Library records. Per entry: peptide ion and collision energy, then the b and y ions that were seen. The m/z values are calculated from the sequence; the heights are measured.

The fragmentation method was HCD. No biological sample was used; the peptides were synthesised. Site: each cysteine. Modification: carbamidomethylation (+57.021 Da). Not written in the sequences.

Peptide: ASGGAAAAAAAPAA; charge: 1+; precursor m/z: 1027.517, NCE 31
1) 258.145/40% [y3+]
2) 344.156/23% [b5+]
3) 415.194/34% [b6+]
4) 486.231/56% [b7+]
5) 557.268/86% [b8+]
6) 628.305/100% [b9+]
7) 699.342/76% [b10+]
8) 770.379/27% [b11+]

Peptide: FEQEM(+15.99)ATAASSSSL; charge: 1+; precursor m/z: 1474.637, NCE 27
1) 405.177/8% [b3+]
2) 480.230/8% [y5+]
3) 534.219/15% [b4+]
4) 622.304/9% [y7+]
5) 681.255/35% [b5+]
6) 723.352/16% [y8+]
7) 752.292/63% [b6+]
8) 794.389/16% [y9+]
9) 853.340/59% [b7+]
10) 924.377/91% [b8+]
11) 941.424/15% [y10+]
12) 995.414/100% [b9+]
13) 1070.467/9% [y11+]
14) 1082.446/50% [b10+]
15) 1169.478/14% [b11+]
16) 1198.526/13% [y12+]
17) 1256.510/12% [b12+]
18) 1343.542/9% [b13+]

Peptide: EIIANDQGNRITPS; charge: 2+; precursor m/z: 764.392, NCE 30
1) 203.103/100% [y2+]
2) 243.134/48% [b2+]
3) 304.150/18% [y3+]
4) 356.218/15% [b3+]
5) 427.255/6% [b4+]
6) 556.278/5% [b10++]
7) 573.336/2% [y5+]
8) 656.325/7% [b6+]
9) 687.378/3% [y6+]
10) 744.400/13% [y7+]
11) 872.458/13% [y8+]
12) 987.485/15% [y9+]
13) 1101.528/26% [y10+]
14) 1111.549/6% [b10+]
15) 1172.565/32% [y11+]
16) 1224.633/10% [b11+]
17) 1285.650/10% [y12+]
18) 1325.681/31% [b12+]

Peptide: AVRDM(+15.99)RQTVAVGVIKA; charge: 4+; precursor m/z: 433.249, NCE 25
1) 171.113/1% [b2+]
2) 215.655/2% [y4++]
3) 218.150/10% [y2+]
4) 244.166/2% [y5++]
5) 293.700/3% [y6++]
6) 325.499/3% [b8+++]
7) 331.234/13% [y3+]
8) 382.201/1% [b10+++]
9) 415.224/1% [b11+++]
10) 430.302/3% [y4+]
11) 437.222/1% [b7++]
12) 442.241/2% [b4+]
13) 487.324/39% [y5+]
14) 487.745/15% [b8++]
15) 537.280/24% [b9++]
16) 572.798/100% [b10++]
17) 586.392/6% [y6+]
18) 622.332/10% [b11++]
19) 650.843/11% [b12++]
20) 657.429/4% [y7+]

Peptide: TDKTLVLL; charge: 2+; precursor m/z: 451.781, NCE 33
1) 132.102/100% [y1+]
2) 217.082/9% [b2+]
3) 245.186/58% [y2+]
4) 329.692/3% [b6++]
5) 345.177/18% [b3+]
6) 446.225/16% [b4+]
7) 559.309/52% [b5+]
8) 658.377/95% [b6+]
9) 686.481/5% [y6+]
10) 771.461/18% [b7+]

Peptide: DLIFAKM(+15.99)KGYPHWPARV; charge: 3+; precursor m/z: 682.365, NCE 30
1) 118.086/6% [y1+]
2) 229.118/100% [b2+]
3) 342.202/48% [b3+]
4) 383.211/14% [y6++]
5) 431.738/46% [y7++]
6) 442.277/85% [y4+]
7) 489.271/10% [b4+]
8) 541.780/6% [y9++]
9) 560.308/14% [b5+]
10) 592.313/5% [b10++]
11) 605.828/6% [y10++]
12) 628.357/64% [y5+]
13) 679.345/17% [y11++]
14) 709.368/8% [b12++]
15) 743.393/23% [y12++]
16) 765.415/19% [y6+]
17) 778.911/35% [y13++]
18) 802.408/9% [b13++]
19) 852.446/63% [y14++]
20) 862.468/36% [y7+]
21) 908.988/22% [y15++]
22) 1082.553/12% [y9+]
23) 1183.618/7% [b10+]
24) 1210.648/5% [y10+]